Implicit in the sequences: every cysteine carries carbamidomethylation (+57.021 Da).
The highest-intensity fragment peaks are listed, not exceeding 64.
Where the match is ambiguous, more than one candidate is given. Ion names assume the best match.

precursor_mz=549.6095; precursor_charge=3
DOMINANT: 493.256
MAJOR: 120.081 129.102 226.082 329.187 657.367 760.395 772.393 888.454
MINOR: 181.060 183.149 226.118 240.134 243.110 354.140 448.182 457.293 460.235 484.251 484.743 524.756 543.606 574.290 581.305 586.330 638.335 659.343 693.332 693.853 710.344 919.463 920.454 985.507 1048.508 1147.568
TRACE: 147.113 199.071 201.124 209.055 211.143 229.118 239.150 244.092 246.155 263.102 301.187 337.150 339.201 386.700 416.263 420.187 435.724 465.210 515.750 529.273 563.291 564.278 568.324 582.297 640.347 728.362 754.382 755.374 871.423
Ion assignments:
m/z 120.081: immonium F
m/z 129.102: y1-H2O
m/z 147.113: y1
m/z 201.124: int. VE-CO
m/z 226.082: b2-H2O
m/z 229.118: int. VE
m/z 243.110: int. NQ
m/z 244.092: b2
m/z 263.102: int. FD
m/z 301.187: y3
m/z 329.187: y6++
m/z 354.140: b3-H2O
m/z 386.700: y7++
m/z 457.293: y4
m/z 460.235: y8++
m/z 515.750: y9-H2O++
m/z 524.756: y9++
m/z 543.606: prec-H2O+++
m/z 568.324: y5-H2O
m/z 574.290: y10++
m/z 581.305: b5-H2O
m/z 586.330: y5
m/z 638.335: y11++
m/z 640.347: y6-NH3
m/z 657.367: y6
m/z 693.853: y12-NH3++
m/z 710.344: b6-H2O
m/z 728.362: b6
m/z 754.382: y7-H2O
m/z 755.374: y7-NH3
m/z 772.393: y7
m/z 919.463: y8
m/z 1048.508: y9
m/z 1147.568: y10
Call: ENQKVEFDAERGPK (99%)
Calculated monoisotopic mass: 1645.8060 Da | Cleavages seen: 11 of 13 | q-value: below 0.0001 | Source protein: Cold-shock protein (NMQ05_01590, A0ACD4B760) | Observed mass: 1645.807 Da | Residues whose order the peaks leave open: E1-N2, G12-P13

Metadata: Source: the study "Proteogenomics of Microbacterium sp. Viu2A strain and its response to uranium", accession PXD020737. Organism: Microbacterium sp. Conditions of this sample: strain: Viu2A. Proteolytic enzyme: trypsin. What were the spectra measured on? Q Exactive HF.